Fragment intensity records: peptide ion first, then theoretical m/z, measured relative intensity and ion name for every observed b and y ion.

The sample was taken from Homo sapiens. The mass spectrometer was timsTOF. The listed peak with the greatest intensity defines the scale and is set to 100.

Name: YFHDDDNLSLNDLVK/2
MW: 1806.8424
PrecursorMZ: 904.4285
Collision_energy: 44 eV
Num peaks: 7
448.198 88 b3
588.335 89 y5
788.451 63 y7
793.279 64 b6
1015.578 26 y9
1107.438 100 b9
1562.676 29 b13

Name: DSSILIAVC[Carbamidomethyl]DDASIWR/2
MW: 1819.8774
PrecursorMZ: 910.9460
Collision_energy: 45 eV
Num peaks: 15
403.182 42 b4
474.282 91 y3
516.266 100 b5
561.314 57 y4
629.350 70 b6
632.352 32 y5
700.388 58 b7
747.378 48 y6
799.456 36 b8
862.405 66 y7
1022.436 82 y8
1121.504 64 y9
1192.542 49 y10
1305.626 12 y11
1418.710 7 y12

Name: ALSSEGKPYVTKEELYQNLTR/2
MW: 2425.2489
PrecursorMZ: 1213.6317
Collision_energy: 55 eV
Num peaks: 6
276.167 100 y2
673.352 72 b7
794.416 29 y6
907.500 33 y7
933.468 39 b9
1165.585 29 y9

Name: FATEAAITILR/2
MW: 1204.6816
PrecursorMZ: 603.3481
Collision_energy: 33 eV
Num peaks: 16
219.113 10 b2
288.203 13 y2
320.160 8 b3
401.287 12 y3
449.203 4 b4
502.335 55 y4
520.240 8 b5
591.277 6 b6
615.419 56 y5
686.456 93 y6
704.361 5 b7
757.493 100 y7
805.409 5 b8
886.536 39 y8
987.583 31 y9
1058.620 17 y10